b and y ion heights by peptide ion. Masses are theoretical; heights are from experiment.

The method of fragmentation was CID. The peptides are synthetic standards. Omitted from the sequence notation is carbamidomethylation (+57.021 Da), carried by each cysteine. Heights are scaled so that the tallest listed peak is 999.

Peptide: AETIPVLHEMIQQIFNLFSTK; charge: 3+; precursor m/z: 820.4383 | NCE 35
248.160 | 11 = y2; 298.176 | 2 = y5++; 302.135 | 46 = b3; 335.193 | 161 = y3;
355.198 | 3 = y6++; 415.219 | 57 = b4; 428.732 | 6 = y7++; 431.245 | 1 = b8++;
482.261 | 158 = y4; 485.274 | 13 = y8++; 495.766 | 4 = b9++; 512.271 | 2 = b5;
549.303 | 24 = y9++; 561.287 | 15 = b10++; 595.345 | 83 = y5; 611.340 | 10 = b6;
613.332 | 78 = y10++; 617.829 | 36 = b11++; 669.874 | 54 = y11++; 681.858 | 136 = b12++;
709.388 | 187 = y6; 724.424 | 11 = b7; 735.395 | 7 = y12++; 745.887 | 509 = b13++;
799.916 | 13 = y13++; 802.429 | 803 = b14++; 856.456 | 999 = y7; 861.483 | 16 = b8;
868.445 | 40 = y14++; 924.987 | 43 = y15++; 969.540 | 225 = y8; 974.522 | 12 = y16++;
990.525 | 111 = b9; 1097.599 | 186 = y9; 1121.566 | 129 = b10; 1225.658 | 62 = y10;
1234.650 | 139 = b11; 1338.742 | 8 = y11; 1362.709 | 43 = b12; 1469.782 | 2 = y12;
1490.767 | 7 = b13; 1598.825 | 1 = y13; 1603.851 | 3 = b14; 1735.884 | 1 = y14;
1750.920 | 1 = b15; 1848.968 | 1 = y15

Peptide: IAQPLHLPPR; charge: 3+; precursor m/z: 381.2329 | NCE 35
175.119 | 8 = y1; 185.116 | 347 = y3++; 185.128 | 347 = b2; 241.658 | 20 = y4++;
272.172 | 19 = y2; 310.187 | 74 = y5++; 313.187 | 103 = b3; 330.695 | 82 = b6++;
366.729 | 32 = y6++; 369.224 | 233 = y3; 387.237 | 6 = b7++; 410.240 | 12 = b4;
415.256 | 813 = y7++; 435.763 | 4 = b8++; 479.285 | 748 = y8++; 482.309 | 70 = y4;
484.290 | 12 = b9++; 514.804 | 999 = y9++; 523.324 | 24 = b5; 619.367 | 13 = y5;
660.383 | 30 = b6; 732.452 | 5 = y6; 773.467 | 4 = b7; 829.504 | 22 = y7;
870.520 | 1 = b8

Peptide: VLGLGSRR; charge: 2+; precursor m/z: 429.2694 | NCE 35
175.119 | 491 = y1; 213.160 | 420 = b2; 238.140 | 32 = y4++; 270.181 | 437 = b3;
294.682 | 100 = y5++; 323.193 | 839 = y6++; 331.220 | 41 = y2; 342.214 | 20 = b7++;
379.735 | 999 = y7++; 383.265 | 76 = b4; 418.252 | 77 = y3; 440.287 | 21 = b5;
475.274 | 441 = y4; 527.319 | 13 = b6; 588.358 | 112 = y5; 645.379 | 726 = y6;
683.420 | 564 = b7; 758.463 | 43 = y7

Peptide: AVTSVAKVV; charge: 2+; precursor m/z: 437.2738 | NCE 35
171.113 | 204 = b2; 217.155 | 203 = y2; 258.181 | 2 = y5++; 272.160 | 105 = b3;
301.697 | 3 = y6++; 329.200 | 67 = b7++; 345.250 | 98 = y3; 352.221 | 327 = y7++;
359.193 | 45 = b4; 378.734 | 247 = b8++; 401.755 | 6 = y8++; 416.287 | 648 = y4;
458.261 | 241 = b5; 515.355 | 141 = y5; 529.298 | 107 = b6; 602.387 | 198 = y6;
657.393 | 317 = b7; 703.435 | 673 = y7; 756.461 | 999 = b8; 802.503 | 2 = y8

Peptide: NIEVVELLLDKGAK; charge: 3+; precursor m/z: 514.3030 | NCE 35
147.113 | 1 = y1; 202.137 | 3 = y4++; 218.150 | 1 = y2; 228.134 | 52 = b2;
275.171 | 1 = y3; 316.192 | 3 = y6++; 357.177 | 9 = b3; 372.734 | 1 = y7++;
403.266 | 9 = y4; 429.276 | 10 = y8++; 456.245 | 6 = b4; 493.798 | 9 = y9++;
518.293 | 1 = y5; 543.332 | 36 = y10++; 555.314 | 1 = b5; 592.866 | 51 = y11++;
631.377 | 4 = y6; 633.869 | 1 = b11++; 657.387 | 999 = y12++; 662.380 | 3 = b12++;
684.356 | 2 = b6; 697.898 | 2 = b13++; 713.929 | 49 = y13++; 744.461 | 2 = y7;
797.440 | 2 = b7; 857.545 | 2 = y8; 910.524 | 1 = b8; 986.588 | 1 = y9;
1023.608 | 1 = b9; 1085.656 | 1 = y10; 1138.635 | 1 = b10; 1266.730 | 1 = b11;
1323.752 | 1 = b12

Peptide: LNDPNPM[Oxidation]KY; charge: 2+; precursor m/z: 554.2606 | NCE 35
182.081 | 82 = y1; 228.134 | 287 = b2; 310.176 | 213 = y2; 334.657 | 5 = y5++;
343.161 | 628 = b3; 383.184 | 66 = y6++; 440.214 | 33 = b4; 440.697 | 113 = y7++;
457.212 | 62 = y3; 463.724 | 271 = b8++; 497.719 | 69 = y8++; 554.257 | 1 = b5;
554.264 | 1 = y4; 651.310 | 29 = b6; 668.307 | 52 = y5; 765.360 | 999 = y6;
798.345 | 307 = b7; 880.387 | 527 = y7; 926.440 | 173 = b8; 994.430 | 64 = y8

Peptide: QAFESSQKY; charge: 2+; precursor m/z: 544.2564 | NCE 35
182.081 | 402 = y1; 200.103 | 137 = b2; 263.137 | 2 = y4++; 310.176 | 501 = y2;
347.171 | 119 = b3; 371.174 | 17 = y6++; 438.235 | 125 = y3; 444.709 | 354 = y7++;
453.719 | 200 = b8++; 476.214 | 117 = b4; 480.227 | 12 = y8++; 525.267 | 449 = y4;
563.246 | 59 = b5; 612.299 | 999 = y5; 650.278 | 58 = b6; 741.341 | 389 = y6;
778.337 | 224 = b7; 888.410 | 510 = y7; 906.432 | 196 = b8; 959.447 | 29 = y8

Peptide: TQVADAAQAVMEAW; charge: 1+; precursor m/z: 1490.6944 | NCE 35
515.246 | 5 = b5; 536.217 | 2 = y4; 586.283 | 12 = b6; 635.286 | 5 = y5;
657.320 | 26 = b7; 706.323 | 3 = y6; 785.379 | 51 = b8; 834.381 | 32 = y7;
856.416 | 137 = b9; 905.419 | 20 = y8; 955.484 | 306 = b10; 976.456 | 12 = y9;
1086.525 | 161 = b11; 1091.483 | 5 = y10; 1162.520 | 15 = y11; 1215.567 | 445 = b12;
1261.588 | 11 = y12; 1286.604 | 999 = b13; 1389.647 | 1 = y13

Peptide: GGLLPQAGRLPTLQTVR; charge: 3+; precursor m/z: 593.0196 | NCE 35
175.119 | 1 = y1; 188.121 | 1 = y3++; 228.134 | 83 = b3; 252.150 | 1 = y4++;
274.187 | 1 = y2; 341.218 | 126 = b4; 359.216 | 1 = y6++; 375.235 | 3 = y3;
407.743 | 24 = y7++; 425.748 | 7 = b9++; 438.271 | 5 = b5; 464.285 | 3 = y8++;
482.290 | 54 = b10++; 503.294 | 10 = y4; 530.817 | 10 = b11++; 542.335 | 6 = y9++;
566.330 | 8 = b6; 570.846 | 26 = y10++; 581.341 | 13 = b12++; 606.365 | 16 = y11++;
616.378 | 5 = y5; 637.367 | 22 = b7; 637.883 | 22 = b13++; 670.394 | 15 = y12++;
694.388 | 3 = b8; 701.912 | 4 = b14++; 717.425 | 5 = y6; 718.920 | 999 = y13++;
752.436 | 3 = b15++; 775.462 | 52 = y14++; 801.970 | 1 = b16++; 814.478 | 28 = y7;
832.004 | 1 = y15++; 850.489 | 2 = b9; 860.515 | 2 = y16++; 927.562 | 3 = y8;
963.573 | 8 = b10; 1161.674 | 1 = b12

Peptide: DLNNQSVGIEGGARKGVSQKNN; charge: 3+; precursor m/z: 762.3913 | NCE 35
229.118 | 38 = b2; 247.104 | 14 = y2; 252.132 | 1 = y4++; 343.161 | 30 = b3;
345.182 | 15 = y6++; 375.199 | 17 = y3; 457.204 | 45 = b4; 503.257 | 15 = y4;
515.791 | 18 = y9++; 551.310 | 55 = y10++; 579.821 | 14 = y11++; 585.263 | 94 = b5;
590.289 | 130 = y5; 608.331 | 179 = y12++; 672.853 | 128 = y13++; 689.358 | 24 = y6;
729.395 | 109 = y14++; 746.379 | 86 = y7; 770.397 | 4 = b15++; 771.363 | 18 = b7;
798.908 | 119 = b16++; 807.440 | 325 = y16++; 828.385 | 9 = b8; 848.442 | 23 = b17++;
850.956 | 999 = y17++; 874.474 | 25 = y8; 914.985 | 412 = y18++; 941.469 | 23 = b9;
955.988 | 38 = b19++; 972.006 | 351 = y19++; 1029.028 | 661 = y20++; 1030.575 | 12 = y9;
1070.511 | 20 = b10; 1077.057 | 21 = b21++; 1085.570 | 7 = y21++; 1127.533 | 1 = b11;
1158.634 | 3 = y11; 1184.554 | 3 = b12; 1215.655 | 13 = y12; 1255.591 | 2 = b13;
1344.698 | 3 = y13; 1411.692 | 2 = b14

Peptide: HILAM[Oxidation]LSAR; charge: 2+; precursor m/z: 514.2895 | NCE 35
175.119 | 16 = y1; 218.139 | 1 = b4++; 246.156 | 13 = y2; 251.150 | 390 = b2;
291.657 | 2 = b5++; 333.188 | 22 = y3; 348.199 | 1 = b6++; 364.234 | 48 = b3;
389.218 | 5 = y7++; 391.715 | 6 = b7++; 427.234 | 4 = b8++; 435.271 | 32 = b4;
445.760 | 16 = y8++; 446.272 | 26 = y4; 582.307 | 11 = b5; 593.308 | 37 = y5;
664.345 | 167 = y6; 695.391 | 18 = b6; 777.429 | 999 = y7; 782.423 | 12 = b7;
853.460 | 11 = b8; 890.513 | 123 = y8